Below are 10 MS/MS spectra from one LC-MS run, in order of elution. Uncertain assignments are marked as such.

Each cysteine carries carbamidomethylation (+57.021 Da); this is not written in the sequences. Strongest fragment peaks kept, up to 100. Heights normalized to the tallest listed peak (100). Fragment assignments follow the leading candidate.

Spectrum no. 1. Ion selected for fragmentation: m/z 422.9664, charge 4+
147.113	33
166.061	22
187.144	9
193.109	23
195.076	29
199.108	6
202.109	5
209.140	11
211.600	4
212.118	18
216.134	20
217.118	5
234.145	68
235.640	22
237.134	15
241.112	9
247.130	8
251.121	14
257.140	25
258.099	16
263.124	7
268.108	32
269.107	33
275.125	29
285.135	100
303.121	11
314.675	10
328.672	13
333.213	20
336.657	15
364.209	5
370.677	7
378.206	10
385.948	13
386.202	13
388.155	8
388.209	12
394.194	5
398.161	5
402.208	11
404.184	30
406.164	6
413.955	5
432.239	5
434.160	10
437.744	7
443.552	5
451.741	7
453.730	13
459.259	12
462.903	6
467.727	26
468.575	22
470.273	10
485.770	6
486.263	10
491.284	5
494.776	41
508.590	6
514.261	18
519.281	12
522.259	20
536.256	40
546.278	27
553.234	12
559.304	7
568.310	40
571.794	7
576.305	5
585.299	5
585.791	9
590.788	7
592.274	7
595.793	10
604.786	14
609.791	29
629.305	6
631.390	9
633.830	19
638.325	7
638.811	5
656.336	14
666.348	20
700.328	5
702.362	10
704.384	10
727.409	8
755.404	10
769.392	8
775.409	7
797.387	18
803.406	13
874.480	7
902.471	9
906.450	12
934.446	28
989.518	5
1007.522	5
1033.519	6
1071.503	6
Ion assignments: y1 +K 147.113 | y2 +S 234.145 | y3 +V 333.213 | y4 +H 470.273 | y4²⁺ 235.640 | y6 +PH 704.384 | y8²⁺ +GR 459.259 | y9²⁺ +A 494.776 | y10²⁺ +F 568.310 | y11²⁺ +M 633.830 | y12²⁺ +H 702.362 | y12³⁺ 468.575 | y13³⁺ +H 514.261 | y13⁴⁺ 385.948 | b2 +FH 285.135 | b3²⁺ +H 211.600 | b4 +M 553.234 | b10²⁺ 609.791 | y2-H2O 216.134 | y2-NH3 217.118 | y9-H2O²⁺ 485.770 | y9-NH3²⁺ 486.263 | y10-H2O²⁺ 559.304 | b3-H2O 404.184 | a2 257.140 | internal HHM 406.164 | internal FAGR 432.239 | y13⁴⁺ M+1 386.202
Suggested sequence: FHHMFAGRPHHVSK with an M+1 precursor
Reliability: almost certain
Backbone bonds with an ion: 11 of 13
Precursor neutral mass: 1687.836 Da (M+1 peak)

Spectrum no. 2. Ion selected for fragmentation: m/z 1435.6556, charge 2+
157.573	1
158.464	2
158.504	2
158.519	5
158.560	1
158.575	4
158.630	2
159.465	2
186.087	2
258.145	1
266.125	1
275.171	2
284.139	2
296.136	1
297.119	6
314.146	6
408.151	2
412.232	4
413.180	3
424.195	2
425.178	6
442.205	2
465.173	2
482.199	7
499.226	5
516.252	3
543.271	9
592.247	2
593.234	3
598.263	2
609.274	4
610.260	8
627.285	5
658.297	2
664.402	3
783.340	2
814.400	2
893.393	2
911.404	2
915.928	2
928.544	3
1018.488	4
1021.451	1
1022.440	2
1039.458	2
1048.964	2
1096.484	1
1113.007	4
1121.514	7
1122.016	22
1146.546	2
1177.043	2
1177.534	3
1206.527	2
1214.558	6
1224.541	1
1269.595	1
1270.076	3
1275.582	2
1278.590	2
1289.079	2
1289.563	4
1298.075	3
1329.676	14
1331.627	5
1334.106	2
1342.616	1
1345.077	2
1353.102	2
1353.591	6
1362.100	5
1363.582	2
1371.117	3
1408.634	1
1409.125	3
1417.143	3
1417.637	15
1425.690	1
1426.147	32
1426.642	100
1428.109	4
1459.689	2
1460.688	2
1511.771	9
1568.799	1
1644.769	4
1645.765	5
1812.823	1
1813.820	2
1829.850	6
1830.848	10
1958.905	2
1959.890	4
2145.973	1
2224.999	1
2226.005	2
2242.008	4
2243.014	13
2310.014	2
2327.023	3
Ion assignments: y2 +QK 275.171 | y3 +H 412.232 | y4 +M 543.271 | y5 +D 658.297 | y6 +R 814.400 | y8 +GF 1018.488 | y9 +Q 1146.546 | y11 +GQ 1331.627 | y12 +Q 1459.689 | y14 +GQ(deam) 1645.765 | y16 +GQ 1830.848 | y16²⁺ 915.928 | y17 +E 1959.890 | y18 +W 2145.973 | y19 +P 2243.014 | y19²⁺ 1122.016 | y21²⁺ +GQ 1214.558 | y22²⁺ +Q 1278.590 | y23²⁺ +Q 1342.616 | y24²⁺ +G 1371.117 | b2 +QG 186.087 | b3 +Q 314.146 | b4 +Q 442.205 | b5 +G 499.226 | b6 +Q 627.285 | b9 +PWE 1039.458 | b10 +G 1096.484 | b11 +Q 1224.541 | b21 2327.023 | b23²⁺ +MH 1298.075 | b24²⁺ +Q 1362.100 | y2-NH3 258.145 | y16-H2O 1812.823 | y16-NH3 1813.820 | y19-H2O 2224.999 | y19-NH3 2226.005 | y19-H2O²⁺ 1113.007 | y20-H2O²⁺ 1177.043 | y20-NH3²⁺ 1177.534 | y22-NH3²⁺ 1270.076 | y23-NH3²⁺ 1334.106 | b3-H2O 296.136 | b3-NH3 297.119 | b4-H2O 424.195 | b4-NH3 425.178 | b5-NH3 482.199 | b6-H2O 609.274 | b6-NH3 610.260 | b8-NH3 893.393 | b9-H2O 1021.451 | b9-NH3 1022.440 | b11-H2O 1206.527 | b21-NH3 2310.014 | b23-H2O²⁺ 1289.079 | b23-NH3²⁺ 1289.563 | b24-H2O²⁺ 1353.102 | b24-NH3²⁺ 1353.591 | p-H2O²⁺ 1426.147 | p-NH3²⁺ 1426.642 | internal HQ 266.125 | internal PW 284.139 | internal PWE 413.180 | internal PWEGQ 598.263 | y12 M+1 1460.688
Suggested sequence: QGQQGQPWEGQGQ(deam)QGQQGFRDMHQK with an M+1 precursor
Reliability: about even
Also possible: QGQQGQPWEGQGQQ(deam)GQQGFRDMHQK with an M+1 precursor (less likely)
Precursor neutral mass: 2869.297 Da (M+1 peak)

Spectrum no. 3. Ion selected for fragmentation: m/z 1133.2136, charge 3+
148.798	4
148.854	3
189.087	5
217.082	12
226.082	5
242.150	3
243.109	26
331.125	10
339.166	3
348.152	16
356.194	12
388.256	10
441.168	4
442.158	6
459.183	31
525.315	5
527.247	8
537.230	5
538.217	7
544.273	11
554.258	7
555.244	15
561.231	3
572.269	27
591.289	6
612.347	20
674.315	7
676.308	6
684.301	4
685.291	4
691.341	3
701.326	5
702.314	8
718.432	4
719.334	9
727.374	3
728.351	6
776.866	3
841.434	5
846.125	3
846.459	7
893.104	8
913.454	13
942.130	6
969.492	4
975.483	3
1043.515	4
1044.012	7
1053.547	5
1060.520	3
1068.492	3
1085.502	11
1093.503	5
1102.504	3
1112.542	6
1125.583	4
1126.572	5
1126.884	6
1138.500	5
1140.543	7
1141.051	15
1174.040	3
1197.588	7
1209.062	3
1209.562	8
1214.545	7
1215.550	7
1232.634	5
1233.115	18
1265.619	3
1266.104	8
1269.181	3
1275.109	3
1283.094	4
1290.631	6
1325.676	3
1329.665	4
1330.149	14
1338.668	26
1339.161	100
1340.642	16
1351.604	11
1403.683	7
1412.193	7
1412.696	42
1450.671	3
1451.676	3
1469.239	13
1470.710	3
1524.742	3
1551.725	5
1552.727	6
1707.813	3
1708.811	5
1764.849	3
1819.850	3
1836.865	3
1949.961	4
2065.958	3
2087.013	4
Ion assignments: y4 388.256 | y5 +H 525.315 | y6 +S 612.347 | y7 +D 727.374 | y8 +W 913.454 | y10 +GD 1085.502 | y11 +E 1214.545 | y12 +H 1351.604 | y12²⁺ 676.308 | y13 +V 1450.671 | y14 +T 1551.725 | y16 +GV 1707.813 | y17 +Q(deam) 1836.865 | y18 +I 1949.961 | y18²⁺ 975.483 | y19 +H 2087.013 | y19²⁺ 1044.012 | y20²⁺ +H 1112.542 | y21²⁺ +G 1141.051 | y22²⁺ +I 1197.588 | y23²⁺ +A 1233.115 | y24²⁺ +D 1290.631 | y25²⁺ +P 1339.161 | y26²⁺ +F 1412.696 | y27²⁺ +L 1469.239 | y29³⁺ +NQ 1060.520 | b2 +SE 217.082 | b3 +N 331.125 | b4 +Q 459.183 | b5 +L 572.269 | b6 +F 719.334 | y10-NH3 1068.492 | y17-NH3 1819.850 | y25-H2O²⁺ 1330.149 | y26-H2O²⁺ 1403.683 | y28-NH3²⁺ 1524.742 | b4-H2O 441.168 | b4-NH3 442.158 | b5-H2O 554.258 | b5-NH3 555.244 | b6-H2O 701.326 | b6-NH3 702.314 | a2 189.087 | a5 544.273 | a6 691.341 | p-NH3³⁺ 1126.884 | internal QL 242.150 | internal NQ 243.109 | internal NQL 356.194 | internal PDAIGH 591.289 | y11 M+1 1215.550 | y13 M+1 1451.676 | y14 M+1 1552.727 | y16 M+1 1708.811
Suggested sequence: SENQLFPDAIGHHIQ(deam)GVTVHEGDWDSHGAIK with an M+2 precursor
Reliability: highly likely
Backbone bonds with an ion: 24 of 30
Precursor neutral mass: 3396.619 Da (M+2 peak)

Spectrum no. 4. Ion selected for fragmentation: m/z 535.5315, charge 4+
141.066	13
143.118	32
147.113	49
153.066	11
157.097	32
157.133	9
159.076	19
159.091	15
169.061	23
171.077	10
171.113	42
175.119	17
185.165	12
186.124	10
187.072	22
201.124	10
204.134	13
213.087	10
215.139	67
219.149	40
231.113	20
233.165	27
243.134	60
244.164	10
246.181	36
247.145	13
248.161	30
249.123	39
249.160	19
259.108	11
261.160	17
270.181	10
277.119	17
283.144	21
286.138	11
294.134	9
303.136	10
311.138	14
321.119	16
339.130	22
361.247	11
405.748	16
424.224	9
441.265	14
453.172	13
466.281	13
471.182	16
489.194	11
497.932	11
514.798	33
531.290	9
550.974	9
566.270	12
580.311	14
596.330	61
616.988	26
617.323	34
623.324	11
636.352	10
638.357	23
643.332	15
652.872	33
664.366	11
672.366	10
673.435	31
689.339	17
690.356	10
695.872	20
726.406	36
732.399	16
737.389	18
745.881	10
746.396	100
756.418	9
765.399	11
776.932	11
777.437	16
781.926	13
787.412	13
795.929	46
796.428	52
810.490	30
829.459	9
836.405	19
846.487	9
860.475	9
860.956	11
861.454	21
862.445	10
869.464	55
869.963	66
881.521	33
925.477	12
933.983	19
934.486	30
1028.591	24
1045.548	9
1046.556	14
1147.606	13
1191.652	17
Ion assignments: y1 +K 147.113 | y2 +V 246.181 | y7 810.490 | y7²⁺ 405.748 | y8 +A 881.521 | y8²⁺ 441.265 | y9 +F 1028.591 | y9²⁺ 514.798 | y10 +Y 1191.652 | y10²⁺ 596.330 | y11²⁺ +L 652.872 | y12²⁺ +F 726.406 | y13²⁺ +T 776.932 | b2 +EG 187.072 | b5 +STN 489.194 | b2-H2O 169.061 | b5-H2O 471.182 | a2 159.076 | internal FLY 424.224 | y13²⁺ M+1 777.437
Suggested sequence: EGSTNPTFLYFAHGLKEVK with an M+1 precursor
Reliability: almost certain
Backbone bonds with an ion: 11 of 18
Precursor neutral mass: 2138.097 Da (M+1 peak)

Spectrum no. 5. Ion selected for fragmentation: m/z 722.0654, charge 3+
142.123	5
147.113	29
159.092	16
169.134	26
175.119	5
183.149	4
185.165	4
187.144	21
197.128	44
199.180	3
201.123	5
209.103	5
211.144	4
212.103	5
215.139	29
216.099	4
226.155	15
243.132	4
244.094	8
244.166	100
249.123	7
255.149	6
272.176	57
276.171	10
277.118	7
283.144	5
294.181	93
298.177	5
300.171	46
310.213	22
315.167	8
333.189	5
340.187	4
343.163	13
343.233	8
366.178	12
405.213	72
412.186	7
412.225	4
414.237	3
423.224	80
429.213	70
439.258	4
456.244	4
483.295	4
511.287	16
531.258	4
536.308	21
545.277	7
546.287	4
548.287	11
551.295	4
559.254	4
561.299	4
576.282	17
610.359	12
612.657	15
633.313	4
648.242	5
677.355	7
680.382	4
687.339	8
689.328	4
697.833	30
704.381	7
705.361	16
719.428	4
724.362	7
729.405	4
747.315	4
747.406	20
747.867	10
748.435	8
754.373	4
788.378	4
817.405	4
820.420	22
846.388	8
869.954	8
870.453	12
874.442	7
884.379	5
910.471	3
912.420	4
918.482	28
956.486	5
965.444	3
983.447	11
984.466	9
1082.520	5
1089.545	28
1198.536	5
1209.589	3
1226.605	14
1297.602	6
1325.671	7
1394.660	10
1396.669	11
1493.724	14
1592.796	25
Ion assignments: y1 +K 147.113 | y2 +P 244.166 | y3 +V 343.233 | y9 1089.545 | y9²⁺ 545.277 | y10 +H 1226.605 | y11 +V 1325.671 | y14²⁺ +TNV 820.420 | y15²⁺ +V 869.954 | y16²⁺ +P 918.482 | y16³⁺ 612.657 | b2 +LT 215.139 | y2-H2O 226.155 | y7-H2O²⁺ 423.224 | y10-NH3 1209.589 | b2-H2O 197.128 | b3-H2O 310.213 | a2 187.144 | internal PVT 298.177 | internal VTN 315.167 | internal VTNV 414.237 | internal PVTNV 511.287 | internal PVTNVV 610.359 | internal PEYEEV 747.315 | y15²⁺ M+1 870.453
Suggested sequence: LTIPVTNVVHPEYEEVVPK with an M+1 precursor
Reliability: almost certain
Backbone bonds with an ion: 10 of 18
Precursor neutral mass: 2163.174 Da (M+1 peak)

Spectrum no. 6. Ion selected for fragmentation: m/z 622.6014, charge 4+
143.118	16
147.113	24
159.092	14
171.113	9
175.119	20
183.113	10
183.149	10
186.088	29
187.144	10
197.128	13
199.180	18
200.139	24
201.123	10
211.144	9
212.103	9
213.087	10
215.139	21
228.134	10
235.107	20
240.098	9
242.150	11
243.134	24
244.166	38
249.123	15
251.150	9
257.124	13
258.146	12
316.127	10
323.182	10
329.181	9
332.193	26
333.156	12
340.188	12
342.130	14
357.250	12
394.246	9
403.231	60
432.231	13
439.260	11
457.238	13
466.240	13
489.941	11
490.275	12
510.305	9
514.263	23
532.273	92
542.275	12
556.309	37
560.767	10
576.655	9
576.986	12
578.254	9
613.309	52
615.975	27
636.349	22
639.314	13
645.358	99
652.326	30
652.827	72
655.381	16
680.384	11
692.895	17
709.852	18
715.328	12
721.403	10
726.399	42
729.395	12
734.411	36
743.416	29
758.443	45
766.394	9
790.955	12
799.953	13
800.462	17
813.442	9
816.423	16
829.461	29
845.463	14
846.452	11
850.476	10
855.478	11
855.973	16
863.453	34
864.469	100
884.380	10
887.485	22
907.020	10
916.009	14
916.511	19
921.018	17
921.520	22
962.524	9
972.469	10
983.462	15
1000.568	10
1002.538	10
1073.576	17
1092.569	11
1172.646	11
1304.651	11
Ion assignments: y1 +K 147.113 | y3 +GQ 332.193 | y4 +A 403.231 | y5 +E 532.273 | y6 +L 645.358 | y6²⁺ 323.182 | y7 +I 758.443 | y8 +E 887.485 | y9 +L 1000.568 | y17²⁺ 916.009 | b2 +AK 200.139 | b3 +E 329.181 | b4 +Q 457.238 | b5 +V 556.309 | b6 +V 655.381 | b12²⁺ 636.349 | b13²⁺ +L 692.895 | b14²⁺ +T 743.416 | b15²⁺ +L 799.953 | b16²⁺ +E 864.469 | b16³⁺ 576.655 | b17²⁺ +I 921.018 | y2-NH3 258.146 | y5-H2O 514.263 | b2-NH3 183.113 | b14-H2O²⁺ 734.411 | b15-H2O²⁺ 790.955 | b16-H2O²⁺ 855.478 | internal VA-CO 143.118 | internal VA 171.113 | internal GQ 186.088 | internal TL-CO 187.144 | internal TL-H2O 197.128 | internal TL 215.139 | internal QV 228.134 | internal LE 243.134 | internal LH 251.150 | internal AGQ 257.124 | b16³⁺ M+1 576.986 | b15²⁺ M+1 800.462 | b16-H2O²⁺ M+1 855.973 | y17²⁺ M+1 916.511 | b17²⁺ M+1 921.520
Suggested sequence: AKEQVVAGTLHHLTLEILEAGQK with an M+2 precursor
Reliability: almost certain
Backbone bonds with an ion: 15 of 22
Precursor neutral mass: 2486.376 Da (M+2 peak)

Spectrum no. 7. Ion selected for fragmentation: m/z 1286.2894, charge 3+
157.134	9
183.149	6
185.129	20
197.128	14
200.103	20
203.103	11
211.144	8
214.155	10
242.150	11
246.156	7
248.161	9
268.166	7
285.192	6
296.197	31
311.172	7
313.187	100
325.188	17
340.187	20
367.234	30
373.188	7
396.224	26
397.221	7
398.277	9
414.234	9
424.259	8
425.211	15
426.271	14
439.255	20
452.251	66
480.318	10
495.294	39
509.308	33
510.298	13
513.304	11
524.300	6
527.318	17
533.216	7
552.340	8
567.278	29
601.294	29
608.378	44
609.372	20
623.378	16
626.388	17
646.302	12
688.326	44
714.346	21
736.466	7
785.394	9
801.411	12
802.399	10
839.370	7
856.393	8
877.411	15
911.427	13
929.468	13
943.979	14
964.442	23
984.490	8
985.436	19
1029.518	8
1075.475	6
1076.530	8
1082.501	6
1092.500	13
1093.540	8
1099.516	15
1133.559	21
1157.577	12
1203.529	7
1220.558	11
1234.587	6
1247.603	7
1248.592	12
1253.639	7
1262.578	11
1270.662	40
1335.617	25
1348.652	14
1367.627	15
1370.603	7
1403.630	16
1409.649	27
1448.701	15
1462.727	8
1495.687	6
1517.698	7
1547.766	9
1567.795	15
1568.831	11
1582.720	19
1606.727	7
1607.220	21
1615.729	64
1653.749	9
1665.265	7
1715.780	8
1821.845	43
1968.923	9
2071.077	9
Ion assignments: y2 +TK 248.161 | y4 +GF 452.251 | y5 +N(deam) 567.278 | y6 +F 714.346 | y7 +Y 877.411 | y8 +S 964.442 | y9 +Q 1092.500 | y10 +Q 1220.558 | y11 +F 1367.627 | y12 +Q 1495.687 | y13 +S 1582.720 | y14 +A 1653.749 | y16 +PA 1821.845 | y16²⁺ 911.427 | y17 +F 1968.923 | y26²⁺ 1517.698 | b2 +LA 185.129 | b3 +Q 313.187 | b4 +I 426.271 | b5 +T 527.318 | b6 +V 626.388 | y9-NH3 1075.475 | y10-NH3 1203.529 | y28-NH3²⁺ 1607.220 | b5-H2O 509.308 | b6-H2O 608.378 | b20-NH3²⁺ 1093.540 | a2 157.134 | a3 285.192 | a4 398.277 | internal VP 197.128 | internal AQ 200.103 | internal QI-CO 214.155 | internal QI 242.150 | internal VPV 296.197 | internal PVN 311.172 | internal AQIT 414.234
Suggested sequence: LAQITVPVNNPGNYKDYFPAASQFQQSYFN(deam)GFTK with an M+1 precursor
Reliability: highly likely
Backbone bonds with an ion: 20 of 33
Precursor neutral mass: 3855.846 Da (M+1 peak)

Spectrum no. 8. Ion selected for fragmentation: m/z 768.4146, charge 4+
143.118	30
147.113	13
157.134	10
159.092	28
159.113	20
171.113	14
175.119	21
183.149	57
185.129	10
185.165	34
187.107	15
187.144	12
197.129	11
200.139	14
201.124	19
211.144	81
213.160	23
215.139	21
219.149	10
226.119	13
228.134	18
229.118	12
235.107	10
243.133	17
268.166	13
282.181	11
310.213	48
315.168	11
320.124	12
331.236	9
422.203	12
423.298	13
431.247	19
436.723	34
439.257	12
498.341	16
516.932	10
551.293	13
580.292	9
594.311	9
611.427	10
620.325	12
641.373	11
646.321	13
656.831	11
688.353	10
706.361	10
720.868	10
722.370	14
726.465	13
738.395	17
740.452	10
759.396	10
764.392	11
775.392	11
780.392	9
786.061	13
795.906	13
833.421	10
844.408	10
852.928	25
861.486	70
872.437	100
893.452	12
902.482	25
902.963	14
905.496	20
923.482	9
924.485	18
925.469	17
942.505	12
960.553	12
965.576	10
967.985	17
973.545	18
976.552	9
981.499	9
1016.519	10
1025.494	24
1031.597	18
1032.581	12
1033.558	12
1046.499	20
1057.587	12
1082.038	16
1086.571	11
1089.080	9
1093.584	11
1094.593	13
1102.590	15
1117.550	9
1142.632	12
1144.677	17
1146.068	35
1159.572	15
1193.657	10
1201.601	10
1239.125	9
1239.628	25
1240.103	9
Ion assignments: y1 +R 175.119 | y4 +FQT 551.293 | y5 +H 688.353 | y6 +S 775.392 | y7 +P 872.437 | y7²⁺ 436.723 | y9 +TI 1086.571 | y10 +D 1201.601 | y13²⁺ +GGK 722.370 | y14²⁺ +F 795.906 | y15²⁺ +N 852.928 | y17²⁺ +MV 967.985 | y18²⁺ +D 1025.494 | y19²⁺ +L 1082.038 | y20²⁺ +A 1117.550 | y21²⁺ +G 1146.068 | y23²⁺ +SV 1239.125 | b2 +GI 171.113 | b3 +P 268.166 | y11-NH3²⁺ 656.831 | y15-NH3²⁺ 844.408 | y16-H2O²⁺ 893.452 | a2 143.118 | internal VGA 228.134 | internal PLV 310.213 | internal SVGA 315.168 | internal IPLV 423.298 | y23²⁺ M+1 1239.628
Suggested sequence: GIPLVLSVGALDMVNFGGKDTIPSHFQTR with an M+1 precursor
Reliability: almost certain
Backbone bonds with an ion: 18 of 28
Precursor neutral mass: 3069.629 Da (M+1 peak)

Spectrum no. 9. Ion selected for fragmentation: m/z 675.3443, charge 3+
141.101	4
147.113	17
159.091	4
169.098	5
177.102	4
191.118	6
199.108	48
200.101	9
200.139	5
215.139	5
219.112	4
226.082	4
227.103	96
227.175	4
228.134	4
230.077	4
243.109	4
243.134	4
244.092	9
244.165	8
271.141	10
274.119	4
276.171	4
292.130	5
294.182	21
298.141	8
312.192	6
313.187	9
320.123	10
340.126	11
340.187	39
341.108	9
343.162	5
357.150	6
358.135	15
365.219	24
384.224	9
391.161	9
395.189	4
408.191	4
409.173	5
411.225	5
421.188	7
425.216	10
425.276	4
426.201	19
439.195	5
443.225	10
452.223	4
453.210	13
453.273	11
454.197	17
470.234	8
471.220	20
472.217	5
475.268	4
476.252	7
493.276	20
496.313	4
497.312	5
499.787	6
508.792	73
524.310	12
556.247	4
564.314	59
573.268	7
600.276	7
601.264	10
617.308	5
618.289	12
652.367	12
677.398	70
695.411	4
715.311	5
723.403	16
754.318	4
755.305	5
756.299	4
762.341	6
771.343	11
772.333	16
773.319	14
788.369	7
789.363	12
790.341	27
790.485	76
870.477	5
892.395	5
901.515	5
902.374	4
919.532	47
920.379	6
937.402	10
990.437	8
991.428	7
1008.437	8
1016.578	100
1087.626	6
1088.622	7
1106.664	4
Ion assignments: y1 +K 147.113 | y2 +F 294.182 | y3 +A 365.219 | y4 +Q 493.276 | y5 +A 564.314 | y6 +L 677.398 | y7 +I 790.485 | y8 +E 919.532 | y9 +P 1016.578 | y9²⁺ 508.792 | b2 +QN 243.109 | b3 +N(deam) 358.135 | b4 +I 471.220 | b5 +F 618.289 | b7 +N(deam)G 790.341 | b8 +F 937.402 | b9 +A 1008.437 | y2-H2O 276.171 | y4-H2O 475.268 | y4-NH3 476.252 | y8-H2O 901.515 | y9-H2O²⁺ 499.787 | b2-NH3 226.082 | b3-H2O 340.126 | b3-NH3 341.108 | b4-H2O 453.210 | b4-NH3 454.197 | b5-H2O 600.276 | b5-NH3 601.264 | b6-H2O 715.311 | b7-H2O 772.333 | b8-NH3 920.379 | b9-H2O 990.437 | a4 443.225 | a7 762.341 | internal AP-CO 141.101 | internal AP 169.098 | internal FA-CO 191.118 | internal PE-CO 199.108 | internal AQ 200.101 | internal EI-CO 215.139 | internal FA 219.112 | internal PE 227.103 | internal IL 227.175 | internal NN(deam) 230.077 | internal EI 243.134 | internal AQA 271.141 | internal APE 298.141 | internal LAQ 313.187 | internal FN(deam)G 320.123 | internal PEI 340.187 | internal NN(deam)I 343.162 | internal LAQA 384.224 | internal N(deam)GFA 391.161 | internal APEI 411.225 | internal PEIL 453.273 | internal PEILA 524.310 | internal PEILAQ 652.367
Suggested sequence: QNN(deam)IFN(deam)GFAPEILAQAFK
Reliability: about even
Also possible: QN(deam)NIFN(deam)GFAPEILAQAFK (about even)
The peaks do not settle the modification site.
From protein: 12S seed storage protein CRB (CRB, P15456)
Precursor neutral mass: 2023.011 Da

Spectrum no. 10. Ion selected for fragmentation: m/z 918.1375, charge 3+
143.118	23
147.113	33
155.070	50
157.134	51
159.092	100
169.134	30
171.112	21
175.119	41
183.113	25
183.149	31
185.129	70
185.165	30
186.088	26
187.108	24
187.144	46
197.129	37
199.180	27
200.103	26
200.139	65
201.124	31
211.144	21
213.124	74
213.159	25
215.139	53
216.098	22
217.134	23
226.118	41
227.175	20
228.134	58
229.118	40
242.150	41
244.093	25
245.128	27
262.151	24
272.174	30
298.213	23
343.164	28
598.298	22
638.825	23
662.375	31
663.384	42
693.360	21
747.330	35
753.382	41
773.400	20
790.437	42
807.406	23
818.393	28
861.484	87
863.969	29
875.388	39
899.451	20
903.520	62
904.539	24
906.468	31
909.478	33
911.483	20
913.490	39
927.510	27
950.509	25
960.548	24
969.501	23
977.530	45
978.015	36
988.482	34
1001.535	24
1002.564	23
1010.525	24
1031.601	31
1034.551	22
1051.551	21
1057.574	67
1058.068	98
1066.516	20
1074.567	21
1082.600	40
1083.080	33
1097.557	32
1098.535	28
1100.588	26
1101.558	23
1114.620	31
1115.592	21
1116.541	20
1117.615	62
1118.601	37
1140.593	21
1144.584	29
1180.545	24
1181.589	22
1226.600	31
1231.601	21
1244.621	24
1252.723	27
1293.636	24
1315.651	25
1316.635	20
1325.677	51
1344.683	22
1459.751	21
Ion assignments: y1 +K 147.113 | y6 662.375 | y7 +Q 790.437 | y8 +L 903.520 | y10 +DV 1117.615 | y13 +DNL 1459.751 | y17²⁺ 988.482 | b2 +VP 197.129 | b6 663.384 | b8 +NE 906.468 | b9 +C 1066.516 | b10 +N 1180.545 | b11 +L 1293.636 | y7-NH3 773.400 | y10-NH3 1100.588 | a2 169.134
Suggested sequence: VPPQLQNECNLDNLDVLQATETIK
Reliability: almost certain
Mass error: +5.7 ppm
Backbone bonds with an ion: 12 of 23
Precursor neutral mass: 2751.391 Da
Termini: one end was not made by the enzyme

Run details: The sample material stems from Arabidopsis thaliana. The sample: strain: Columbia-0; material: germinating seeds; genotype: wild type; extract: total protein, chloroform/methanol precipitation, tryptic digest. The proteins were cleaved with trypsin. Instrument: Q Exactive HF; fragmentation: HCD.